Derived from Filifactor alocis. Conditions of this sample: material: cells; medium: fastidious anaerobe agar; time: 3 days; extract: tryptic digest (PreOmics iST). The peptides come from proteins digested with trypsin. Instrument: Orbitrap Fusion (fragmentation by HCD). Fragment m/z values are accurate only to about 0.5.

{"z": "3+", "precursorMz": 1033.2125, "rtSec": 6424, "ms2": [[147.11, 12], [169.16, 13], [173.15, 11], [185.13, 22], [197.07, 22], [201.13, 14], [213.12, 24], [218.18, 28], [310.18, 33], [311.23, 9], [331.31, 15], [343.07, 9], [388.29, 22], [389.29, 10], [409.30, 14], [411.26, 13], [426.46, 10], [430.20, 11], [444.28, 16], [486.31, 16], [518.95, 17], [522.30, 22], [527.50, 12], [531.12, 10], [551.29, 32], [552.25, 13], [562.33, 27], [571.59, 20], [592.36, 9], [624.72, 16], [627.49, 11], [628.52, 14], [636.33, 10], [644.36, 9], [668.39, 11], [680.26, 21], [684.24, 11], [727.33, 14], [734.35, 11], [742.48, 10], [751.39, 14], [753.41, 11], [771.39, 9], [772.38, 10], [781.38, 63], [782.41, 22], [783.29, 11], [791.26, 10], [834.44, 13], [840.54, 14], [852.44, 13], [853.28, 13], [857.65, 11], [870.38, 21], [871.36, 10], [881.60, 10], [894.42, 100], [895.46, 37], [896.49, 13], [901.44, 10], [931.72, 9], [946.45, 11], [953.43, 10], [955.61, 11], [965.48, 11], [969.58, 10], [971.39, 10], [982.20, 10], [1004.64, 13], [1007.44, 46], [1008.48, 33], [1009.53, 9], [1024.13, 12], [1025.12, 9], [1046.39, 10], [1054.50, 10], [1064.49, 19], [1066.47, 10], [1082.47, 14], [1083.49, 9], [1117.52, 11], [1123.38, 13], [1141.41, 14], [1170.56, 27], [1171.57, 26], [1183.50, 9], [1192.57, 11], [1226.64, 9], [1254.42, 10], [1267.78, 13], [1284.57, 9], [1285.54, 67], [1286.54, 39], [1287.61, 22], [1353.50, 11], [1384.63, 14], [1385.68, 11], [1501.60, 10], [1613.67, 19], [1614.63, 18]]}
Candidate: IVPVITEGSSVTTSINDVDYIITEYGIAK 99%
Modified residues: none; Calculated monoisotopic mass: 3096.6118 Da; Error: +1.2 ppm; Matched intensity: 46%; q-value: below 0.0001; Protein: 4-hydroxybutyrate coenzyme A transferase (cat, D6GQD7); Precursor neutral mass: 3096.616 Da; Stretches of unproven order: I1-V2, T6-V11, S14-I15, N16-D17
Peak labels:
* 894.42 = y8
* 1285.54 = y11
* 781.38 = y7
* 1007.44 = y9
* 1286.54 = y11 isotope
* 895.46 = y8 isotope
* 310.18 = b3
* 551.29 = y5
* 218.18 = y2
* 1170.56 = y10
* 213.12 = b2
* 782.41 = y7 isotope
* 522.30 = b5
* 388.29 = y4
* 185.13 = a2
* 680.26 = y6
* 1613.67 = y14
* 1614.63 = y14 isotope
* 331.31 = y3
* 1384.63 = y12
* 409.30 = b4
* 1082.47 = b11
* 552.25 = y5 isotope
* 147.11 = y1
* 857.65 = b17^2
* 965.48 = b10-18
* 1385.68 = y12 isotope
* 1284.57 = b13
* 1083.49 = b11 isotope